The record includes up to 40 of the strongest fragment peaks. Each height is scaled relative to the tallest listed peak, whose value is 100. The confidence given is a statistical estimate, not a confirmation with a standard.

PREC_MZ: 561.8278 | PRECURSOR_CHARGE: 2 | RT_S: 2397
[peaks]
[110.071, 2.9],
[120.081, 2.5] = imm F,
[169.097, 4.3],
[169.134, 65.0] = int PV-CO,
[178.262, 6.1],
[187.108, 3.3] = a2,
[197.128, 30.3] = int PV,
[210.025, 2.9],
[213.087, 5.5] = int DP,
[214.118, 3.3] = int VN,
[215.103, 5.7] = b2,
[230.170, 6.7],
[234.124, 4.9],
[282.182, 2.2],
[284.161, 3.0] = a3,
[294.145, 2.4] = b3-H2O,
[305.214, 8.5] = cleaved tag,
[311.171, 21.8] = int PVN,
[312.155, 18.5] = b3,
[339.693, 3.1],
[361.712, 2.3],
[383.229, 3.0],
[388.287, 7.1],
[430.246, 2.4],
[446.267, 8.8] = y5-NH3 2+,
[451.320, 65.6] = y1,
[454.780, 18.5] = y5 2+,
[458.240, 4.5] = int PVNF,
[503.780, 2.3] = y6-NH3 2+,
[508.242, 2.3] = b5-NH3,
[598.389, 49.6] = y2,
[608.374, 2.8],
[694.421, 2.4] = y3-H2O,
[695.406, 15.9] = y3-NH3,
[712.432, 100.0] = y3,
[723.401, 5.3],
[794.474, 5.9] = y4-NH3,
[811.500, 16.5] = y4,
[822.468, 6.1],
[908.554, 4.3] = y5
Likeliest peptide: VDPVNFK(+304.21) - confident, 99%
Elemental formula: C46[13C]7H84N10[15N]2O14; Calculated mass: 1121.6405 Da; Bonds covered: 5 of 6; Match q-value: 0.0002; Measured neutral mass: 1121.641 Da

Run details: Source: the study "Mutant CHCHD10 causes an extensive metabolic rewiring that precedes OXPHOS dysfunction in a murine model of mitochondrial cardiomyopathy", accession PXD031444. Sample from Mus musculus. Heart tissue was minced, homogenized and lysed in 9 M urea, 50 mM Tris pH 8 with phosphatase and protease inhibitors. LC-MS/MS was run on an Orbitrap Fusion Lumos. The sample: material: heart. Proteins were cut into peptides with trypsin. Fragmentation by HCD; spectra measured on Orbitrap Fusion Lumos.